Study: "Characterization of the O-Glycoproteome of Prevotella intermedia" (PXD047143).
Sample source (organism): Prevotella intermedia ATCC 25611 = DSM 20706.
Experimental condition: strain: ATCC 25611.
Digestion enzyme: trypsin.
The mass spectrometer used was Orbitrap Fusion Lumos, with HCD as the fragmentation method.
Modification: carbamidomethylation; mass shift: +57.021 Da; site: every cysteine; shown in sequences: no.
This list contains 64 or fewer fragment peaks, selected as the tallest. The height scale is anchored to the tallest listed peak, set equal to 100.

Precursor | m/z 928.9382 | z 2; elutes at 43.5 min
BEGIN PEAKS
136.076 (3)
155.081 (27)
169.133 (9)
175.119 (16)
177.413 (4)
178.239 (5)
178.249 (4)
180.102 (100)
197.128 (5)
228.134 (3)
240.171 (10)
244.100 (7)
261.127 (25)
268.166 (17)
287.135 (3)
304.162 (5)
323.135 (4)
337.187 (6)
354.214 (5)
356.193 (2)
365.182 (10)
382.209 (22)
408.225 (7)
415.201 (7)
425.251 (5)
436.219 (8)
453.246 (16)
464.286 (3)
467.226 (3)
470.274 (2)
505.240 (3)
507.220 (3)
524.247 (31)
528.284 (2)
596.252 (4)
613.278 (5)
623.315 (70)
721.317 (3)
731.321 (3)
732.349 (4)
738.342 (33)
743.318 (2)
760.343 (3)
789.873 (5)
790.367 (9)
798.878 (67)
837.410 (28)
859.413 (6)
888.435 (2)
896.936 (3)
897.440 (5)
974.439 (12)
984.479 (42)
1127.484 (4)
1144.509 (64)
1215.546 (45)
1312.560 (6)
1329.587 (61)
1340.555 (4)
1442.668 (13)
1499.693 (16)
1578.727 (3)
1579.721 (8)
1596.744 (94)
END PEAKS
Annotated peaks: 175.119 = y1; 304.162 = y2; 467.226 = y3; 524.247 = y4; 623.315 = y5; 738.342 = y6; 837.410 = y7; 984.479 = y8; 1144.509 = y9; 1215.546 = y10; 1329.587 = y11; 1442.668 = y12; 1499.693 = y13; 1596.744 = y14; 798.878 = y14++; 261.127 = b2; 415.201 = b4; 528.284 = b5; 287.135 = y2-NH3; 507.220 = y4-NH3; 721.317 = y6-NH3; 1127.484 = y9-NH3; 1312.560 = y11-NH3; 1578.727 = y14-H2O; 1579.721 = y14-NH3; 789.873 = y14-H2O++; 790.367 = y14-NH3++; 197.128 = b2-CH4SO; 464.286 = b5-CH4SO; 896.936 = p-CH4SO++; 155.081 = PG internal; 228.134 = LN internal; 268.166 = PGL internal; 356.193 = GLNA internal; 382.209 = PGLN internal; 453.246 = PGLNA internal; 613.278 = PGLNAC internal; 136.076 = immonium Y; 897.440 = p-CH4SO++ 13C
Potential peptides: {"LM[+15.9949]PGLNACFVDVGYER": 0.99}
Mods: oxidation on M2
Intensity explained: 77%
Backbone bonds with an ion: 14 of 15
Neutral mass: 1855.862 Da
Residues whose order the peaks leave open: L1-M2